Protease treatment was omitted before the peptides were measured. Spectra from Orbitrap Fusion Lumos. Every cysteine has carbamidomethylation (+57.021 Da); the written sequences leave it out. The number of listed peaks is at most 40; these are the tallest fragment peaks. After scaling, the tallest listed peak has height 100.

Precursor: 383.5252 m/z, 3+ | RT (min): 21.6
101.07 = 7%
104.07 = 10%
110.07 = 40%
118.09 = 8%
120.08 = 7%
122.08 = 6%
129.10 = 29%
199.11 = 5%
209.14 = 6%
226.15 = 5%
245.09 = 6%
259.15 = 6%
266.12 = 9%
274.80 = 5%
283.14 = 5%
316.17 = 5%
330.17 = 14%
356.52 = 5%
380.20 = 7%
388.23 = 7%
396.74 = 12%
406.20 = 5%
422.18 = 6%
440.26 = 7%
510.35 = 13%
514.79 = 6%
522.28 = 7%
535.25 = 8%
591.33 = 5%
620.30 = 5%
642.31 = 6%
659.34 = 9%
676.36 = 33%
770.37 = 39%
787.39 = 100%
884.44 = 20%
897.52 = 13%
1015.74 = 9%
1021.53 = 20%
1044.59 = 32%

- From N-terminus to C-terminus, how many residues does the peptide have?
  Length: 9 residues.

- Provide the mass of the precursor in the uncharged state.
  By the relation M = (m/z − 1.00728) × 3, M is 1147.554 Da.

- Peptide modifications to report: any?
  Yes - oxidation on M8.

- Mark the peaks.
  immonium Q at 101.07 | immonium H at 110.07 | y1 at 118.09 | b2-18^2+ at 120.08 | internal-PM(+15.99) at 245.09 | internal-QH at 266.12 | b5^2+ at 330.17 | b4 at 522.28 | b5-17 at 642.31 | b5 at 659.34 | b6-17 at 770.37 | b6 at 787.39 | b7 at 884.44

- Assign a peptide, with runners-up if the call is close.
  KQQHHQPM(+15.99)V
Confidence: secure, 99%

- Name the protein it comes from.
  Protein unc-13 homolog D (UNC13D, Q70J99, Homo sapiens), residues 473 to 481.